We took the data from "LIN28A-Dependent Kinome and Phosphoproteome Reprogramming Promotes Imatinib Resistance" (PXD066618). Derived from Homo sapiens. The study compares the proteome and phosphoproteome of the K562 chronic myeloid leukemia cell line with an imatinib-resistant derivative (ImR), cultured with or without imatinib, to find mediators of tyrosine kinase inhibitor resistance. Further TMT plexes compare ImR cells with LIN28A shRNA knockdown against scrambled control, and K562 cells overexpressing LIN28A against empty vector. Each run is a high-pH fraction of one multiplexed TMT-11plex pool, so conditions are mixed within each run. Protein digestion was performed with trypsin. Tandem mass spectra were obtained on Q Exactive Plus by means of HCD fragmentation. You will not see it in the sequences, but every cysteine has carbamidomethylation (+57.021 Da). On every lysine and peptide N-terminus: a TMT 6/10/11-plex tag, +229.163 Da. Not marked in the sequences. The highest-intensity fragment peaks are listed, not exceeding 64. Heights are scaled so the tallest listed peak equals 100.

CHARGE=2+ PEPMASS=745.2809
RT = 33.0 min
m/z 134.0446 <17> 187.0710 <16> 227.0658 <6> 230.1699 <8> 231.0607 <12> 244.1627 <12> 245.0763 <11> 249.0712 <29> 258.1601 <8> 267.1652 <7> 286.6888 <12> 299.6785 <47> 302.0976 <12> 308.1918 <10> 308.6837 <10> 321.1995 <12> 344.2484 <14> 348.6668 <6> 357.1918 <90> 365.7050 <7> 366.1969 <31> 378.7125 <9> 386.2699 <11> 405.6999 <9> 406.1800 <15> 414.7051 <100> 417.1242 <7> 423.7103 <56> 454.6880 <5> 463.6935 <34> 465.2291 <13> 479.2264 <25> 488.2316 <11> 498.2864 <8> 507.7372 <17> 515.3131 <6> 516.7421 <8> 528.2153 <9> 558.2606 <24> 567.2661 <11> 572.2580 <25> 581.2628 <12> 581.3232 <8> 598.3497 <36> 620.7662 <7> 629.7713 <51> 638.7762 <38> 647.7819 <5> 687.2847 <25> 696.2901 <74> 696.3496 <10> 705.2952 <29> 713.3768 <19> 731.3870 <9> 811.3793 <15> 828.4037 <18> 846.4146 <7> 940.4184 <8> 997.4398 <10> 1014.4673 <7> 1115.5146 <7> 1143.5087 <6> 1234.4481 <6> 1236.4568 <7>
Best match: RET[+79.9663]DDEGEDD
Match confidence: confident, 99%
PTMs: phosphorylation on T3; Calculated mass: 1488.5456 Da; Mass error: +1.1 ppm; Intensity explained: 48%; Bond coverage: 6 of 9; Taxon: Homo sapiens; Precursor neutral mass: 1488.547 Da
Ions assigned: 134.0446: y1; 249.0712: y2; 386.2699: b1; 515.3131: b2; 463.6935: b5^2+; 528.2153: b6^2+; 231.0607: y2-H2O; 417.1242: y4-H2O; 498.2864: b2-NH3; 598.3497: b3-H3PO4; 713.3768: b4-H3PO4; 828.4037: b5-H3PO4; 414.7051: b5-H3PO4^2+; 454.6880: b5-H2O^2+; 479.2264: b6-H3PO4^2+; 1014.4673: b7-H3PO4; 507.7372: b7-H3PO4^2+; 1143.5087: b8-H3PO4; 572.2580: b8-H3PO4^2+; 629.7713: b9-H3PO4^2+; 696.2901: p-H3PO4^2+; 187.0710: int(EG); 227.0658: int(DE-H2O); 245.0763: int(DE); 302.0976: int(DEG); 230.1699: cleaved tag